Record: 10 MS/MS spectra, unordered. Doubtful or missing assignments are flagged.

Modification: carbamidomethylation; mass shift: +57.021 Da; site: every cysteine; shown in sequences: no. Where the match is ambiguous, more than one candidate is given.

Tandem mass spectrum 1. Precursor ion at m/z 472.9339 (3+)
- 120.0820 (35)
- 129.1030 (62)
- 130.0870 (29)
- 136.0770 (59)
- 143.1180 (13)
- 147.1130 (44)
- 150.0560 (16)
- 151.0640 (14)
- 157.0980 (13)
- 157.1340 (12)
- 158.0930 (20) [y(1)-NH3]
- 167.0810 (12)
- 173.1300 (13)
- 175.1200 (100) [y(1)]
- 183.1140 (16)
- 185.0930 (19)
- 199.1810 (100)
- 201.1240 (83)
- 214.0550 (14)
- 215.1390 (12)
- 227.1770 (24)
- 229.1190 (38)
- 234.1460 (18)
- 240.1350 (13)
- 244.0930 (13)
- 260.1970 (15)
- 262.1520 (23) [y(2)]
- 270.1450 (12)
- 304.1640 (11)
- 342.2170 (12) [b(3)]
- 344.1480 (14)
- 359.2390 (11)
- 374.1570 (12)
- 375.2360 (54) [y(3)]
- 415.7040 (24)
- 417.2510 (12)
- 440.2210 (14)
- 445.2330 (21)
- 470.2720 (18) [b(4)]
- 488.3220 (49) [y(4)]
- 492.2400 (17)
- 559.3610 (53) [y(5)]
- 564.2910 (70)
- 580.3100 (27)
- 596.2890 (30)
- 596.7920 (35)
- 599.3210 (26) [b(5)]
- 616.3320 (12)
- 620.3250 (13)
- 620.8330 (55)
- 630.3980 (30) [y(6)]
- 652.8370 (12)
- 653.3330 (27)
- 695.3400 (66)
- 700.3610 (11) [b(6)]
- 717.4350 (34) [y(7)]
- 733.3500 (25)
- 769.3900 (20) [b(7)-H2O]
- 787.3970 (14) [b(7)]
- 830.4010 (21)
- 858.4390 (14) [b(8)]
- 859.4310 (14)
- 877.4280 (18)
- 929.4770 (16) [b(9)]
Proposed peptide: K[Methyl]AQQETSAALLSR
Chance of being right: 0.65

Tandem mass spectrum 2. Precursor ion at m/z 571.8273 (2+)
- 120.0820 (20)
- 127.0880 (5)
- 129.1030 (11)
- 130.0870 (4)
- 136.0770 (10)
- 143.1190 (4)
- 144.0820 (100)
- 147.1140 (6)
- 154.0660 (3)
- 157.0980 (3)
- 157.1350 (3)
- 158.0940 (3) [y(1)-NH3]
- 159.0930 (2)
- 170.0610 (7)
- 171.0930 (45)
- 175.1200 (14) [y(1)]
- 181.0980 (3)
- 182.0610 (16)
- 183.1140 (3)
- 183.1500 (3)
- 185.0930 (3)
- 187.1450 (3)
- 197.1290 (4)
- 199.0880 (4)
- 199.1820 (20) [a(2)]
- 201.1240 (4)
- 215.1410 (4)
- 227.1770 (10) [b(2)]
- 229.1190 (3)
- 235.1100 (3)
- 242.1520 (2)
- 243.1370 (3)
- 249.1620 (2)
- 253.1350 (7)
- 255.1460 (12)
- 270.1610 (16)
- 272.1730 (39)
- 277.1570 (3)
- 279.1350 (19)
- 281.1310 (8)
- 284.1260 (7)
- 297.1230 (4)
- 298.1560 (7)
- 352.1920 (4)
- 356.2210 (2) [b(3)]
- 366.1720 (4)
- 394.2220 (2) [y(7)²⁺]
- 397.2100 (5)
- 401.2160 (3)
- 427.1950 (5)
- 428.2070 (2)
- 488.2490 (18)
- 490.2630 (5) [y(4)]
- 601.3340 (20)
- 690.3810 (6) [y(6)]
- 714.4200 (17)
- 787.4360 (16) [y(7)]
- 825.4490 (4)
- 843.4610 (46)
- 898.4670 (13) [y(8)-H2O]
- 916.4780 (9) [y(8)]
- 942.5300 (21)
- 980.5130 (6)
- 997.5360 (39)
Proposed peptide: LIT[Formyl]PSILSDR
Chance of being right: 0.40

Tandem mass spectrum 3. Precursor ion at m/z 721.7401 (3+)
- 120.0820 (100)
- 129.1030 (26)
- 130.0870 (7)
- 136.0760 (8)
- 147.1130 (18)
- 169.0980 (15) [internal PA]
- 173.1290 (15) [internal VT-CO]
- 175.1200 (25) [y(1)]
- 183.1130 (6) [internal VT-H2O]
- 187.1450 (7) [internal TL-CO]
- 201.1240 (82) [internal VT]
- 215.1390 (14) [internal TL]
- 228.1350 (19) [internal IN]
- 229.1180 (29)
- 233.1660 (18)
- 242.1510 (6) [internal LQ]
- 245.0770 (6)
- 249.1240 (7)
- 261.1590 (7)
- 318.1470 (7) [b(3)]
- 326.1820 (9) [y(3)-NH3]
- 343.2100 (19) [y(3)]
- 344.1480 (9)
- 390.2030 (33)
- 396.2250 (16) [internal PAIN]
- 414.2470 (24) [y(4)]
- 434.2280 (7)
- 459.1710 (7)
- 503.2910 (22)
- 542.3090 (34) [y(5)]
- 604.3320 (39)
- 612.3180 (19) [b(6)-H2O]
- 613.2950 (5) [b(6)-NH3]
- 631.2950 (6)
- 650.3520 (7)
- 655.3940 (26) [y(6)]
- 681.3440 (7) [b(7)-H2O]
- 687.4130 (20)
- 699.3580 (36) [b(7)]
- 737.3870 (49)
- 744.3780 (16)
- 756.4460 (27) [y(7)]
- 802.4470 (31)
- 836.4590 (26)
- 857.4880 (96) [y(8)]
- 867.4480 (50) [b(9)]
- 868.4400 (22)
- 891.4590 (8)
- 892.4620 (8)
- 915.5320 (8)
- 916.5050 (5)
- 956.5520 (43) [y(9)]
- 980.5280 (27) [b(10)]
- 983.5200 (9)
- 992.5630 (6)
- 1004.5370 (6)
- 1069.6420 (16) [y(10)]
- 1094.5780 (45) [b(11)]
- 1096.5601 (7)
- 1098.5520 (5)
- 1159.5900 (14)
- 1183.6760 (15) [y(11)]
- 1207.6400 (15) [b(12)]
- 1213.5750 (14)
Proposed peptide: M[Oxidation]LGALQS[Dehydrated]PAINLVTTLQAPAR
Chance of being right: 0.75

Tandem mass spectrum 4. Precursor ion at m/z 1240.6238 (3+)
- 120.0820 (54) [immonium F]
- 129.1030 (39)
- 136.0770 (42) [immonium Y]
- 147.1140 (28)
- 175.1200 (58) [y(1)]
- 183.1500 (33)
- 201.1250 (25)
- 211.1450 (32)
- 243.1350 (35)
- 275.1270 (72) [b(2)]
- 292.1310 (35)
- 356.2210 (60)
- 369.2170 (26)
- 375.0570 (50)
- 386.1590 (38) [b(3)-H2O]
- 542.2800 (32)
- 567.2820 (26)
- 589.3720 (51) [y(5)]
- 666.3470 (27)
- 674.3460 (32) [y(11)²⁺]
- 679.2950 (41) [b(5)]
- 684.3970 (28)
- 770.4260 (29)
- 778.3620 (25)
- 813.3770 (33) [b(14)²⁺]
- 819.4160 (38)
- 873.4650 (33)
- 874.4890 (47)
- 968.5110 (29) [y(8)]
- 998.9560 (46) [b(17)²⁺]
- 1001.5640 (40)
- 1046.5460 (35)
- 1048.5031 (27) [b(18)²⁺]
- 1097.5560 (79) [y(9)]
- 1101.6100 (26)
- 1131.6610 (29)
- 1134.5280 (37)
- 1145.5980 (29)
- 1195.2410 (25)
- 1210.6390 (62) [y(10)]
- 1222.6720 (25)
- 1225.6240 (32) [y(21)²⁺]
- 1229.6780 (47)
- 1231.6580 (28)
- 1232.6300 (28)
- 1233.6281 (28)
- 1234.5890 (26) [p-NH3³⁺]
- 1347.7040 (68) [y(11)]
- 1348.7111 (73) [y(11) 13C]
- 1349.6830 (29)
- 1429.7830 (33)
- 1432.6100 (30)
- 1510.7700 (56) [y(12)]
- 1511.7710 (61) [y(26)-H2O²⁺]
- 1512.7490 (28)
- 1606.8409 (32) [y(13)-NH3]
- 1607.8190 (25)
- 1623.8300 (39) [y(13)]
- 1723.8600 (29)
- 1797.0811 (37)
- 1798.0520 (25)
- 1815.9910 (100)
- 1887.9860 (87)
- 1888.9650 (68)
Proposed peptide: HHEFQFTVQDGIDAIEEVIYHIETYDVTTIR selected as M+1
Chance of being right: 0.90
Modified residues: none

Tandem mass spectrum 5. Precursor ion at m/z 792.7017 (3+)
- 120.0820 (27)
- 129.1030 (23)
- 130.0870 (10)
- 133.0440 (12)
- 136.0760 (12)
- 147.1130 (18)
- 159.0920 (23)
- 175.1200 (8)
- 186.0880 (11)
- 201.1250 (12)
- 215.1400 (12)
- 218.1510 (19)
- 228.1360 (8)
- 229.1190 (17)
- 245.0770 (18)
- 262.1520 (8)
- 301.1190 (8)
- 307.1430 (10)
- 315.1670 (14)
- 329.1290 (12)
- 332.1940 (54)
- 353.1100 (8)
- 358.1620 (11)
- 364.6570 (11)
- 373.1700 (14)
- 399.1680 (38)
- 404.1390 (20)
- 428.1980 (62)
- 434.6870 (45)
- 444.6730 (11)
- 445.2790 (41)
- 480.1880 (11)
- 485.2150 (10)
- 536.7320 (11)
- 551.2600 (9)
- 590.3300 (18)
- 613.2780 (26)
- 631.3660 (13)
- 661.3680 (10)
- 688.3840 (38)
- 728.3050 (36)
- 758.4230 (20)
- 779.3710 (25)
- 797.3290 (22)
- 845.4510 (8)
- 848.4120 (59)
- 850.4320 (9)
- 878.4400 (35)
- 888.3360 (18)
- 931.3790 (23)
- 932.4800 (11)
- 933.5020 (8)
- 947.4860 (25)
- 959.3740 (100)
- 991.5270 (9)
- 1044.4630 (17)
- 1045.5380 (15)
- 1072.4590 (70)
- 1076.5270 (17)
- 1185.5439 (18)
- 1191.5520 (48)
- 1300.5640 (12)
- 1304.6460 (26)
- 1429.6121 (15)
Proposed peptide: none found

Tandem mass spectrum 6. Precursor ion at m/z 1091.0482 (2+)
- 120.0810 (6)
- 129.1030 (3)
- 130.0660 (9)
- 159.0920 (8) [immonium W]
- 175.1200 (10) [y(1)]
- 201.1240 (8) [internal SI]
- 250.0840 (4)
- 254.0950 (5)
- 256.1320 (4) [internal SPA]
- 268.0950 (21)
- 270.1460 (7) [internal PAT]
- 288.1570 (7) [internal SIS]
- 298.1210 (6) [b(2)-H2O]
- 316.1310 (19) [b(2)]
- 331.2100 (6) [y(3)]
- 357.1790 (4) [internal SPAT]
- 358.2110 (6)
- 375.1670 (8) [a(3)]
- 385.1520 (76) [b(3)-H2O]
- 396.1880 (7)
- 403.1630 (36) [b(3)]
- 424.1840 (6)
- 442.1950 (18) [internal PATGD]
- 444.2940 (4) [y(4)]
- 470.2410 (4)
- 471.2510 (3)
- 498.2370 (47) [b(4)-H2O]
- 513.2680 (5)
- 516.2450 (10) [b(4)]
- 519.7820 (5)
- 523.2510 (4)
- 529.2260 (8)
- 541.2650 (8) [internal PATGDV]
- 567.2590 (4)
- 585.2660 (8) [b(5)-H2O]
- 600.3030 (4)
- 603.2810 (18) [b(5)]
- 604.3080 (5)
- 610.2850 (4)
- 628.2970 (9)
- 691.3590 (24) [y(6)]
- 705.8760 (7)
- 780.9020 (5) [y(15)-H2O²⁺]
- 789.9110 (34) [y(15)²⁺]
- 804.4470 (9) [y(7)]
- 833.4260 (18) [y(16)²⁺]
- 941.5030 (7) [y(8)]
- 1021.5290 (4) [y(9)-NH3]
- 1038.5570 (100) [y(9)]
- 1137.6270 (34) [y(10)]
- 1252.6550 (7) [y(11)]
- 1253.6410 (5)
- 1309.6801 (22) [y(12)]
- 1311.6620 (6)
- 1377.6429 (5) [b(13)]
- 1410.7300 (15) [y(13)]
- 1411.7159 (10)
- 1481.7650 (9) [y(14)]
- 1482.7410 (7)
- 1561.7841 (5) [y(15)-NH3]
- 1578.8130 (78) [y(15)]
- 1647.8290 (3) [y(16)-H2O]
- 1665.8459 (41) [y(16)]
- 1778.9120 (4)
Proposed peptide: [Formyl]-TWSISPATGDVPHLSCLGVR
Chance of being right: 0.90
Modified residues: formylation on the N-terminus

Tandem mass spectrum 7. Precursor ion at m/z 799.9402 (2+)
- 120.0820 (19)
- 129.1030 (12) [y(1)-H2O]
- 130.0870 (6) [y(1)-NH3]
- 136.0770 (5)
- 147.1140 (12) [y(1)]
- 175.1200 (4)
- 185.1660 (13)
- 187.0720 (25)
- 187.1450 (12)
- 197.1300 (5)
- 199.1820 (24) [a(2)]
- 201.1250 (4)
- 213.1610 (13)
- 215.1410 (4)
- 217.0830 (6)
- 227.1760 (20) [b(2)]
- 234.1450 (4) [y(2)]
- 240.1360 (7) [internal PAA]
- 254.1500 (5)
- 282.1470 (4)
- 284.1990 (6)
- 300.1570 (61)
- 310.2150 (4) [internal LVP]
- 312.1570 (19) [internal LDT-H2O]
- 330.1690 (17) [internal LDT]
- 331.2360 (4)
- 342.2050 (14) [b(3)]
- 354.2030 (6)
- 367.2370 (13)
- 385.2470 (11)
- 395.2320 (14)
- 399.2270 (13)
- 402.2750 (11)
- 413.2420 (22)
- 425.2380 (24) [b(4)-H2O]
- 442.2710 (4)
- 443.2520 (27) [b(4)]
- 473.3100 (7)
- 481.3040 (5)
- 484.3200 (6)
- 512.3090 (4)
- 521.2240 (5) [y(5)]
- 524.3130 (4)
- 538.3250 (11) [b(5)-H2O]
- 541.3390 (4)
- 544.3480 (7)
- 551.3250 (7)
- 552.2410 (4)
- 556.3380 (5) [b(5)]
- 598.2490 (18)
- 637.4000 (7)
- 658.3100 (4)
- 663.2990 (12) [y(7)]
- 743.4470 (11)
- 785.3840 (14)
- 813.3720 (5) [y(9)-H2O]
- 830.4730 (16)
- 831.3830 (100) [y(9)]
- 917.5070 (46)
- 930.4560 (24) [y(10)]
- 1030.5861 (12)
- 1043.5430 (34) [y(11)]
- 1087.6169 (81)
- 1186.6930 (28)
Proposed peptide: LLDTILVPAAAS[Formyl]GDSK
Chance of being right: 0.80

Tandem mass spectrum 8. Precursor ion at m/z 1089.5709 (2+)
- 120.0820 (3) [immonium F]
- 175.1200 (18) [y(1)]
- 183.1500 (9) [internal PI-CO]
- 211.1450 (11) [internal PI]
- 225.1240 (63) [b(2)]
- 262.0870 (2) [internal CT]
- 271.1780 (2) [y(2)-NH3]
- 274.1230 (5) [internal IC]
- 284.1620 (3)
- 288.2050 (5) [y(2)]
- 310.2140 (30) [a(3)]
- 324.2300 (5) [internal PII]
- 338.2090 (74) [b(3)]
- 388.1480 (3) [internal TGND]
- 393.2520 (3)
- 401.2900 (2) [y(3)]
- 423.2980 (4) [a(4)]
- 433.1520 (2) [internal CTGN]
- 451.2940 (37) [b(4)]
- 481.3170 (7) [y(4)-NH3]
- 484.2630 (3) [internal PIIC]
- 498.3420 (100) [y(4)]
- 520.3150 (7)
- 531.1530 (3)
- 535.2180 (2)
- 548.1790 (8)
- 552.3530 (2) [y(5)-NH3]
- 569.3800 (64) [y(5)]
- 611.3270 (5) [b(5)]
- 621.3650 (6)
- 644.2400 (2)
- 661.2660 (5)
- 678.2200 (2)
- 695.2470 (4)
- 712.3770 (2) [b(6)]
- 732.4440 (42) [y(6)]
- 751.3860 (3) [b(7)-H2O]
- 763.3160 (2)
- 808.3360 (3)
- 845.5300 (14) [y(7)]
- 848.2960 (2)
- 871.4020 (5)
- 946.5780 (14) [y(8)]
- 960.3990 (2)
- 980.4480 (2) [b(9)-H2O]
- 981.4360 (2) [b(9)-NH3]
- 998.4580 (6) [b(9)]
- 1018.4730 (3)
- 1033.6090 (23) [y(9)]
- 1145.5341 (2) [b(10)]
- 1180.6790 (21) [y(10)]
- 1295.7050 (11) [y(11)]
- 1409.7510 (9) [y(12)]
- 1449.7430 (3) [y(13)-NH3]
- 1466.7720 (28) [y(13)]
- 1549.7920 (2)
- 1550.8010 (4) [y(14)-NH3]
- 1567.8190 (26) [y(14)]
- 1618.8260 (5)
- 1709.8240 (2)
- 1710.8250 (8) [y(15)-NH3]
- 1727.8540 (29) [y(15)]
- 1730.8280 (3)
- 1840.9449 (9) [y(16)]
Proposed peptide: [Formyl]-VPIICTGNDFSTLYAPLIR
Chance of being right: 0.85
Modified residues: formylation on the N-terminus

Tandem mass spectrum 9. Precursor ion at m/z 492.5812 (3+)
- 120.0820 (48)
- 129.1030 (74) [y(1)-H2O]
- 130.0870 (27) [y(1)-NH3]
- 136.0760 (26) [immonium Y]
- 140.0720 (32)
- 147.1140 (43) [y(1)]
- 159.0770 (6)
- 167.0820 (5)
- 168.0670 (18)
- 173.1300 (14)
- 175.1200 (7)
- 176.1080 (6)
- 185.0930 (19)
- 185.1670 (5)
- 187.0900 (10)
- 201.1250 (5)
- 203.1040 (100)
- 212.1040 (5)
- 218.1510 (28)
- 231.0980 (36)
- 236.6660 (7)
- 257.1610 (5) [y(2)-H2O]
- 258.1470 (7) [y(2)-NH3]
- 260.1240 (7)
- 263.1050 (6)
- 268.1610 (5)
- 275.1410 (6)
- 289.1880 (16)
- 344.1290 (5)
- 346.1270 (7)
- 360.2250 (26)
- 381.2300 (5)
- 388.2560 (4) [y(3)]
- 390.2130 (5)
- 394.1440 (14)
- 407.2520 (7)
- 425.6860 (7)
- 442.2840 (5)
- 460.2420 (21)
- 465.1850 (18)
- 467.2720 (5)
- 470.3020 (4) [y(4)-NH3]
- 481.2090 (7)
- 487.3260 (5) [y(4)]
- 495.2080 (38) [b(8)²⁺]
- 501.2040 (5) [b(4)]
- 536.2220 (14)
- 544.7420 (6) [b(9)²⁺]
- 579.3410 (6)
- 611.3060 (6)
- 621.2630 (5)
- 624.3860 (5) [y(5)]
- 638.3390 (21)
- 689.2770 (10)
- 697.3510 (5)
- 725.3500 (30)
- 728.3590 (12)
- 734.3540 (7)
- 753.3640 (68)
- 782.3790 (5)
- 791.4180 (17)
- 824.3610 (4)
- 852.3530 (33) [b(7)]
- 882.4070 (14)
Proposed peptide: M[Oxidation]IE[Dehydrated]ETSYHVLQK
Chance of being right: 0.30
Alternatives: M[Oxidation]IEE[Dehydrated]TSYHVLQK (0.30); M[Oxidation]IEETS[Dehydrated]YHVLQK (0.15); M[Oxidation]IEET[Dehydrated]SYHVLQK (0.15)
These differ only in where the modification sits.

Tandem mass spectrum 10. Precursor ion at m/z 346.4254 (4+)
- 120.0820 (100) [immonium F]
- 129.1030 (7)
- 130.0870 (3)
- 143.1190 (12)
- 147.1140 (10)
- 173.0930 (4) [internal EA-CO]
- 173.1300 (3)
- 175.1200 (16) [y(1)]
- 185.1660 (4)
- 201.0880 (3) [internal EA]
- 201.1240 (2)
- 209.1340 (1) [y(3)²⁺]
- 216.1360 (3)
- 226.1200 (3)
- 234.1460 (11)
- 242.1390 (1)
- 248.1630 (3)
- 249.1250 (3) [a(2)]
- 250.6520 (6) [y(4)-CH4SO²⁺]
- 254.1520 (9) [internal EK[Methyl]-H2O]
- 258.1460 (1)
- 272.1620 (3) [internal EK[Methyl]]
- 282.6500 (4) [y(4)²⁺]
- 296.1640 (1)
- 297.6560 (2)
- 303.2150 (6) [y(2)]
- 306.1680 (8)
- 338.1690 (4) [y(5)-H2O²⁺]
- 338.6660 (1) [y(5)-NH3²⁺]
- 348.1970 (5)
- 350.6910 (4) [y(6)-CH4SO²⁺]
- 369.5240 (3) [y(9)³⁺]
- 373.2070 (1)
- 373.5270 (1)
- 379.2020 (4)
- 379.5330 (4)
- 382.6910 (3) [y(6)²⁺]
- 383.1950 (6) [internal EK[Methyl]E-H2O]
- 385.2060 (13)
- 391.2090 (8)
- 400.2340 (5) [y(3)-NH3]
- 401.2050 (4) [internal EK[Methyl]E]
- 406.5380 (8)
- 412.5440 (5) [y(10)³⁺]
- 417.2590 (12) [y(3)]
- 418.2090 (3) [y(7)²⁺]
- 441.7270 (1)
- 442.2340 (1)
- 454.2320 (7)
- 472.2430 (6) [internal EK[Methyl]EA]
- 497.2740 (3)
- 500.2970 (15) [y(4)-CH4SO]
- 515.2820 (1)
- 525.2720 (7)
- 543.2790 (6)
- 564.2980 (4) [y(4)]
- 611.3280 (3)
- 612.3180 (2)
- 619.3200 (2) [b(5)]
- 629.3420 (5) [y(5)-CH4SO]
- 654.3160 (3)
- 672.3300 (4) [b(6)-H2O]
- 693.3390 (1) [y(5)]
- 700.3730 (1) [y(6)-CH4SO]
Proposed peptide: FEK[Methyl]EAAEM[Oxidation]NKR
Chance of being right: 0.50
Alternatives: FE[Methyl]KEAAEM[Oxidation]NKR (0.20); FEKE[Methyl]AAEM[Oxidation]NKR (0.20)
These differ only in where the modification sits.

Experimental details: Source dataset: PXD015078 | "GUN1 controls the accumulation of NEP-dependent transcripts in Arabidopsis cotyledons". The specimen is from Arabidopsis thaliana. Proteins were proteolysed with trypsin. Instrument: Q Exactive.